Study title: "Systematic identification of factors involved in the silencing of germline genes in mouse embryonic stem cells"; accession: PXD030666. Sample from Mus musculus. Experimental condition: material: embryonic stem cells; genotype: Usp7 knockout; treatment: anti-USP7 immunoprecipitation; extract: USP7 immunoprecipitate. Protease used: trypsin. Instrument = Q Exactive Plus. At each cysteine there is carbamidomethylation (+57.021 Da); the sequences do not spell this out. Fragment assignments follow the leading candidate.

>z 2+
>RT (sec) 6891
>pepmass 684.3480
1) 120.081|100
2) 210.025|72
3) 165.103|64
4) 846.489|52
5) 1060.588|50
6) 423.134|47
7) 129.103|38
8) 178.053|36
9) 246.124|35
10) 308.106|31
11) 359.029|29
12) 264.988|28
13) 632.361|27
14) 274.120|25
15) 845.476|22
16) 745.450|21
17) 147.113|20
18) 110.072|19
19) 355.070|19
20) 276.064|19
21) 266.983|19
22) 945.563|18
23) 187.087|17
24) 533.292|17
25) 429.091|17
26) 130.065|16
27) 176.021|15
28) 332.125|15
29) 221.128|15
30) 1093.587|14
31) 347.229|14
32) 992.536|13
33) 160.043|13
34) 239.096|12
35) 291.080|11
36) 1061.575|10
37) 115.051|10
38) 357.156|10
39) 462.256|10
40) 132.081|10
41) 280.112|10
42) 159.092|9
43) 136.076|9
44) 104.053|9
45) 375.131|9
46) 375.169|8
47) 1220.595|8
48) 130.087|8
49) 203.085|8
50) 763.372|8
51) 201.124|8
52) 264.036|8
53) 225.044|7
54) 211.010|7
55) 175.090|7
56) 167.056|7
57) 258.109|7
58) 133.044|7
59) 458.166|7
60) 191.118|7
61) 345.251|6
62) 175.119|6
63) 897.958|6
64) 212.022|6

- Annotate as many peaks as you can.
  {"120.081": "imm. F", "129.103": "y1-18", "130.087": "y1-17", "133.044": "imm. C(cam)", "147.113": "y1", "280.112": "a2", "308.106": "b2", "347.229": "y3", "375.131": "int(CDV)", "423.134": "b3", "462.256": "y4", "533.292": "y5", "632.361": "y6", "745.450": "y7", "846.489": "y8", "945.563": "y9", "1060.588": "y10"}

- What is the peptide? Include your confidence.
  FCDVTIVADSLK, almost certain

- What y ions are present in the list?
  y1, y3, y4, y5, y6, y7, y8, y9 and y10.

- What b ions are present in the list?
  b2 and b3.